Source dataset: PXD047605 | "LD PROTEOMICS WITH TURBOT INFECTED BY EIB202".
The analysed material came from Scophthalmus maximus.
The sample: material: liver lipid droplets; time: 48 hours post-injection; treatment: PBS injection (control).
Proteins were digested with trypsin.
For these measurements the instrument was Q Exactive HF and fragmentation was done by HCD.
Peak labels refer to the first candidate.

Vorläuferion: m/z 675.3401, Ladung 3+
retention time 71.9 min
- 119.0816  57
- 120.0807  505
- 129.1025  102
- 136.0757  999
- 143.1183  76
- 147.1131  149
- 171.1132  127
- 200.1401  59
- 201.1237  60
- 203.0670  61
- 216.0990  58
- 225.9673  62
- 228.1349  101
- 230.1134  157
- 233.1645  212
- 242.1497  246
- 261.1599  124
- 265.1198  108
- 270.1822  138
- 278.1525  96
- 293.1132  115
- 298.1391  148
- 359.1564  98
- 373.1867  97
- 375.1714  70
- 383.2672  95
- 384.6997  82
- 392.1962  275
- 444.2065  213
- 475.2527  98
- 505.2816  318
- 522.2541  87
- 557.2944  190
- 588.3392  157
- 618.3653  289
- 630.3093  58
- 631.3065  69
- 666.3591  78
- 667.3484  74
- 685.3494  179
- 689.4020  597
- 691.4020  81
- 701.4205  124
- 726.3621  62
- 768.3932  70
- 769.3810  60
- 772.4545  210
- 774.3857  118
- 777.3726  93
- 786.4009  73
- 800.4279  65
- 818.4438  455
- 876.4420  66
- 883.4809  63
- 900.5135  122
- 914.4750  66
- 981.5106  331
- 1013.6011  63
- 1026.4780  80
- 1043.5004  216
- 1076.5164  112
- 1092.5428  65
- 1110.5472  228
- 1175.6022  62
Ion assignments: 147.1131 is y1, 278.1525 is y2, 392.1962 is y3, 505.2816 is y4, 618.3653 is y5, 689.4020 is y6, 818.4438 is y7, 981.5106 is y8, 1110.5472 is y9, 203.0670 is b2, 444.2065 is b4, 557.2944 is b5, 685.3494 is b6, 786.4009 is b7, 1043.5004 is b9, 129.1025 is y1-H2O, 375.1714 is y3-NH3, 800.4279 is y7-H2O, 1092.5428 is y9-H2O, 298.1391 is b3-H2O, 667.3484 is b6-H2O, 768.3932 is b7-H2O, 769.3810 is b7-NH3, 1026.4780 is b9-NH3, 200.1401 is int LN-CO, 201.1237 is int SI, 228.1349 is int LN, 230.1134 is int QT, 242.1497 is int IQ, 265.1198 is int EY-CO, 293.1132 is int EY, 359.1564 is int TQE, 136.0757 is Y immonium
Top candidate: N[Deamidated]SIQLQTQEYEALLNMK
Reliability: 0.98
Modifications: deamidation on N1 | Calculated monoisotopic mass: 2022.9932 Da | Explained intensity: 65% | Precursor neutral mass: 2022.998 Da